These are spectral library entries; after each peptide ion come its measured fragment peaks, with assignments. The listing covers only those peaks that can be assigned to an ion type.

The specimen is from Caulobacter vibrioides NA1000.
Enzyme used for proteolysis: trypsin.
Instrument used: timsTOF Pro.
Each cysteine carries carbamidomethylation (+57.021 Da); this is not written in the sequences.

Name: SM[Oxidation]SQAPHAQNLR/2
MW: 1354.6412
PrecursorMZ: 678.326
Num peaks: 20
287.135 2 SQA internal
418.227 4 y7^2
434.211 1 QAPH internal
453.749 1 y8^2
457.201 1 b5-CH4SO
517.774 2 y9^2
521.196 4 b5
530.299 2 y4
552.275 1 y10-H2O^2
561.287 1 y10^2
582.275 1 b11-H2O^2
601.336 4 y5
646.326 16 precursor-CH4SO^2
669.810 1 precursor-NH3^2
738.397 2 y6
835.451 15 y7
906.492 2 y8
907.489 3 y8 iso1
1121.582 2 y10
1355.644 100 precursor
Conf.: 0.99